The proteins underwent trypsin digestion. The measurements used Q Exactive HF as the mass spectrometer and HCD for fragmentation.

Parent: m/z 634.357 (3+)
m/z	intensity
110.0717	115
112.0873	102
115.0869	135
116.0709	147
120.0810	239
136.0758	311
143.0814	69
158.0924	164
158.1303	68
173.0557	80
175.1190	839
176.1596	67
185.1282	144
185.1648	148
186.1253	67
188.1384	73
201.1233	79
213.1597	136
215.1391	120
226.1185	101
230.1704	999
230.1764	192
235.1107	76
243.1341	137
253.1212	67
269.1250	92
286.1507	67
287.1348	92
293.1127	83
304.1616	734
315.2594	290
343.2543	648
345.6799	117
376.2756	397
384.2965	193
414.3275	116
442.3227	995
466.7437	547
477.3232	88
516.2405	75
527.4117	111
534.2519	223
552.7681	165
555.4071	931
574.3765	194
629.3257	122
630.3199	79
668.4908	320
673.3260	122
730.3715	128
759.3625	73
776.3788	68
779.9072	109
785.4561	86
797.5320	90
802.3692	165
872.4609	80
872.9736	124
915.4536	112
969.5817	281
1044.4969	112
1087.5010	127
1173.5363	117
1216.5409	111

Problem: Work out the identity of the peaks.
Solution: [(112.0873, "imm(R-17)"), (158.0924, "y1-17"), (173.0557, "internal GD"), (175.1190, "y1"), (185.1648, "internal VI-28"), (213.1597, "internal VI"), (215.1391, "internal IE-28"), (230.1704, "intact tag"), (243.1341, "internal IE"), (286.1507, "y2-18"), (287.1348, "y2-17"), (304.1616, "y2"), (315.2594, "a1"), (343.2543, "b1"), (345.6799, "y5^2"), (414.3275, "a2"), (442.3227, "b2"), (466.7437, "y7^2"), (516.2405, "y4-18"), (527.4117, "a3"), (534.2519, "y4"), (552.7681, "y9^2"), (555.4071, "b3"), (668.4908, "b4"), (673.3260, "y5-17"), (730.3715, "y12^2"), (779.9072, "y13^2"), (797.5320, "b5"), (802.3692, "y6-17"), (915.4536, "y7-17"), (969.5817, "b7"), (1087.5010, "y9-17"), (1216.5409, "y10-17")]

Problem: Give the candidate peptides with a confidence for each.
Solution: [TMT6plex]-LVIIEGDLERTEER (confidence 0.99)

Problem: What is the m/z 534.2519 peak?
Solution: The identity of the m/z 534.2519 peak is y4: the last 4 residues (TEER), charge 1+.

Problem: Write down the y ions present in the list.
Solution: y1, y2, y4, y5, y7, y9, y12 and y13.

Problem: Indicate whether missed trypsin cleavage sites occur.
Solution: Yes, 1: after R10.

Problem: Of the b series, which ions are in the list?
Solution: b1, b2, b3, b4, b5 and b7.